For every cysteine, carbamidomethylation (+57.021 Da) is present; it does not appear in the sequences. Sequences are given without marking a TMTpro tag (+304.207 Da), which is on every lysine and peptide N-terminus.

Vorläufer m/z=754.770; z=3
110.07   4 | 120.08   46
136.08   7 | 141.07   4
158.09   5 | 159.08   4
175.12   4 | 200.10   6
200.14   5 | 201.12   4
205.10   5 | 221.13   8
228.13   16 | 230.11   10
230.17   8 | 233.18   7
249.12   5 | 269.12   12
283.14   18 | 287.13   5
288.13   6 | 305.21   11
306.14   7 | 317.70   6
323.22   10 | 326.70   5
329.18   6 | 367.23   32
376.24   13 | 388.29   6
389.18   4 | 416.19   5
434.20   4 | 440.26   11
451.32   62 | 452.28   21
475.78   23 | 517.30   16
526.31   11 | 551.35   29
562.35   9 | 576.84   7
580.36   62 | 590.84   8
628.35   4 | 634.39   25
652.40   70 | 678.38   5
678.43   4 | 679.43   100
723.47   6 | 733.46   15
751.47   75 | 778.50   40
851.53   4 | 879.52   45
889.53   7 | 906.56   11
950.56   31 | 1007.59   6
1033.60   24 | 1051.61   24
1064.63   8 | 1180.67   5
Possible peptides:
- FVTVQATFGTQVVEK	very strong
Mods: only the fixed ones
Calculated monoisotopic mass: 2261.2917 Da
Matched intensity: 78%
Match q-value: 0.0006
Protein: Complement C3 (C3, P01024)
Precursor neutral mass: 2261.288 Da
Order taken from the database: G9-T10
What each peak is: F immonium 120.08; GT-18 internal 141.07; GT internal 159.08; QA internal 200.10; VQ-28 internal 200.14; VT internal 201.12; FG internal 205.10; TF-28 internal 221.13; VQ internal 228.13; TQ internal 230.11; TF internal 249.12; GTQ-18 internal 269.12; GTQ internal 287.13; TFG-18 internal 288.13; whole tag 305.21; TFG internal 306.14; TVQ internal 329.18; FGTQ internal 434.20; y1 451.32; b1 452.28; b2 551.35; y2-18 562.35; y2 580.36; b3-18 634.39; b3 652.40; y3 679.43; a4 723.47; b4-18 733.46; b4 751.47; y4 778.50; a5 851.53; b5 879.52; y5-17 889.53; y5 906.56; b6 950.56; b7-18 1033.60; b7 1051.61; y7 1064.63; b8-18 1180.67

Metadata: Species of origin: Homo sapiens. Proteins were cut into peptides with trypsin. Setup: Orbitrap Exploris 480, HCD.